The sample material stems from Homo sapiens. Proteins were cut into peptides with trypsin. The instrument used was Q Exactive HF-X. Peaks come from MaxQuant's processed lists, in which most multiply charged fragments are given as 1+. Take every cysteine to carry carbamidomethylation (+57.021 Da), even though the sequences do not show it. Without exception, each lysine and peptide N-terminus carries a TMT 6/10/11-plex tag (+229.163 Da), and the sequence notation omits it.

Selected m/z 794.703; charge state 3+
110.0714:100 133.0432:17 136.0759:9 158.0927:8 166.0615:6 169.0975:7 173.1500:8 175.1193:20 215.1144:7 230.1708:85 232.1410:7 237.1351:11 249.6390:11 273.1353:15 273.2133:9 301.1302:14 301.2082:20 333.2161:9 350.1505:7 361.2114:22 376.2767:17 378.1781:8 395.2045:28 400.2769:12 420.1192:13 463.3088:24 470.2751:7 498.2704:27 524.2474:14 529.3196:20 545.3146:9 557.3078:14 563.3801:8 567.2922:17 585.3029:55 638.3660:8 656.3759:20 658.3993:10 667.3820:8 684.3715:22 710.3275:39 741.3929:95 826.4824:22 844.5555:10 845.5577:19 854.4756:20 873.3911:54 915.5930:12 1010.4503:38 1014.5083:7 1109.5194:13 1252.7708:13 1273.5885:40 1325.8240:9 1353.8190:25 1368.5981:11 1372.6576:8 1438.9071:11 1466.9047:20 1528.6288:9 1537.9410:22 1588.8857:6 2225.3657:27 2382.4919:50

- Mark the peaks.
  110.0714 (immonium H), 741.3929 (b5+), 230.1708 (cleaved tag), 585.3029 (b3+), 873.3911 (y6+), 1273.5885 (b10+), 710.3275 (y5+), 1010.4503 (y7+), 395.2045 (y3+), 498.2704 (b2+), 826.4824 (a6+), 684.3715 (b4+), 361.2114 (b1+), 656.3759 (a4+), 854.4756 (b6+), 175.1193 (y1+), 133.0432 (immonium C(cam)), 567.2922 (b3-H2O+), 273.1353 (int. HY-CO), 557.3078 (a3+), 301.1302 (int. HY), 524.2474 (y4+), 1109.5194 (y8+), 420.1192 (int. CGSD), 249.6390 (b2++), 237.1351 (int. VH), 1368.5981 (y11+), 333.2161 (a1+), 136.0759 (immonium Y), 1528.6288 (y12+), 158.0927 (y1-NH3+), 378.1781 (y3-NH3+), 1372.6576 (b11+), 1014.5083 (b7+), 350.1505 (int. YW), 232.1410 (y2+), 470.2751 (a2+), 215.1144 (y2-NH3+)

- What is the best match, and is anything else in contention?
  * MHSVGICGSDVHYWEYGR, very high, 99%

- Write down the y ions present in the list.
  y1, y2, y3, y4, y5, y6, y7, y8, y11 and y12.